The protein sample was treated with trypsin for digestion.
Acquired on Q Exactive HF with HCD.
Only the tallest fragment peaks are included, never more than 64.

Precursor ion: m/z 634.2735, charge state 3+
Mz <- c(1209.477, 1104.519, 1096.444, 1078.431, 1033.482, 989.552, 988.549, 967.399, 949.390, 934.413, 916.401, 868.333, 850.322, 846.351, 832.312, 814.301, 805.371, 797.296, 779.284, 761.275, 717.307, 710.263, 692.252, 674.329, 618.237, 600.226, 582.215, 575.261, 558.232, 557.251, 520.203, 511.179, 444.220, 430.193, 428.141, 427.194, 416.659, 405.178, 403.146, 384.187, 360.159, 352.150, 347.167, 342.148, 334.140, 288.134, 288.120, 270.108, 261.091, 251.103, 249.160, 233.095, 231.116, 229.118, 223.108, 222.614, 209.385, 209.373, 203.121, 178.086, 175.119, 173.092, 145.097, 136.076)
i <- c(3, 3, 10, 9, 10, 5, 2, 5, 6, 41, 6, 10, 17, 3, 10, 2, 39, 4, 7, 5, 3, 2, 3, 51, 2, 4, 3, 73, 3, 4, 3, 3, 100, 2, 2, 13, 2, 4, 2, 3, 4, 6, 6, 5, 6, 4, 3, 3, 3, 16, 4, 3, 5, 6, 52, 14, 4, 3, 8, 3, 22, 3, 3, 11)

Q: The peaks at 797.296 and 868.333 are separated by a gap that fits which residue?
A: Here the gap is 71.037, a match for alanine (A) with its residue mass of 71.037.

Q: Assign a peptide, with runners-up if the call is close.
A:
* SYTADDGSAVEMVMPGDR	very high, 99%

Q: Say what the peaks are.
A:
| m/z | ion |
|---|---|
| 444.220 | y4 |
| 575.261 | y5 |
| 223.108 | a2 |
| 674.329 | y6 |
| 934.413 | y8 |
| 805.371 | y7 |
| 175.119 | y1 |
| 850.322 | b9-H2O |
| 251.103 | b2 |
| 222.614 | y4^2 |
| 427.194 | y4-NH3 |
| 136.076 | imm. Y |
| 868.333 | b9 |
| 1096.444 | b11 |
| 1033.482 | y9 |
| 1078.431 | b11-H2O |
| 203.121 | internal MV-CO |
| 779.284 | b8-H2O |
| 352.150 | b3 |
| 347.167 | y3 |
| 949.390 | b10-H2O |
| 229.118 | internal VE |
| 916.401 | y8-H2O |
| 334.140 | b3-H2O |
| 231.116 | internal MV |
| 967.399 | b10 |
| 342.148 | internal VEM-H2O |
| 288.134 | y5^2 |
| 797.296 | b8 |
| 360.159 | internal VEM |
| 405.178 | b4-H2O |
| 557.251 | y5-H2O |
| 288.120 | internal TAD |
| 261.091 | internal EM |
| 1104.519 | y10 |
| 520.203 | b5-H2O |
| 558.232 | y5-NH3 |
| 692.252 | b7-H2O |
| 233.095 | b2-H2O |
| 1209.477 | b12-H2O |
| 173.092 | internal TA |
| 270.108 | internal PGD |
| 145.097 | internal TA-CO |
| 403.146 | internal TADD |
| 710.263 | b7 |

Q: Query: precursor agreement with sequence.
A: +0.4 ppm, based on a calculated m/z of 634.2732.

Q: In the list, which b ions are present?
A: b2, b3, b7, b8, b9, b10 and b11.

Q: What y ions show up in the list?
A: y1, y3, y4, y5, y6, y7, y8, y9 and y10.

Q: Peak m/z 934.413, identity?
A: At m/z 934.413: y8, corresponding to the last 8 residues (EMVMPGDR), charge 1+.